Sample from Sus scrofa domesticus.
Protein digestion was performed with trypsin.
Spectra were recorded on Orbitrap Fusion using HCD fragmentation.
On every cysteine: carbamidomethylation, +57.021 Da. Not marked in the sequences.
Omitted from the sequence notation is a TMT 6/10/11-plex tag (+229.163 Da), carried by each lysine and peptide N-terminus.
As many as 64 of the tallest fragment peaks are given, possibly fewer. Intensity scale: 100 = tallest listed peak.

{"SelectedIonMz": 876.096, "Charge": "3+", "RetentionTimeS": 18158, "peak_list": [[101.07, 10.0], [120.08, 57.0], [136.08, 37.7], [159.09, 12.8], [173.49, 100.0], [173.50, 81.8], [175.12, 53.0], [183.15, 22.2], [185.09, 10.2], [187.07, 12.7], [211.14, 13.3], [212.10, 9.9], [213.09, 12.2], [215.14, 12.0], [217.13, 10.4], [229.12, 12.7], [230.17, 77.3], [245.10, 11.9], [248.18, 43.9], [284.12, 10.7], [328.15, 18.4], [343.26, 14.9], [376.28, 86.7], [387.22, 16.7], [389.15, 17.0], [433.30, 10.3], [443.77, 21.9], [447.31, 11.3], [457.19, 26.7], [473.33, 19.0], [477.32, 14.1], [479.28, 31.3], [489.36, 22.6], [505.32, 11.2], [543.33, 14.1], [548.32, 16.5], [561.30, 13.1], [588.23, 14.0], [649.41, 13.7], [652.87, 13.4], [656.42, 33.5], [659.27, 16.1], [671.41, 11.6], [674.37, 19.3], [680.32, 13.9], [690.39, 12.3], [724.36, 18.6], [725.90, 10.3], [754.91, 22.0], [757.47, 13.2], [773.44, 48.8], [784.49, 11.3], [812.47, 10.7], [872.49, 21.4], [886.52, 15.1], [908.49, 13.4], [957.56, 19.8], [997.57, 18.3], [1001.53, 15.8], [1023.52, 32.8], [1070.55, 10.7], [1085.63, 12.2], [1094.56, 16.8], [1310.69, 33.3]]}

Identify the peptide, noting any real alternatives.
LEAITDEENDMLDLAYGLTDR - 99%

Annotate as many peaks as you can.
230.17  whole tag
175.12  y1
136.08  immonium Y
656.42  b4
1023.52  y9
872.49  b6
724.36  y6
1001.53  b7
343.26  b1
543.33  b3
908.49  y8
757.47  b5
561.30  y5
Probably mixed in: LAWALIEDNCEALSYTATK, 3+, precursor 876.46. Ions: y1 376.28, y2 477.32, y4 649.41, b4 671.41, b5 784.49, y5 812.47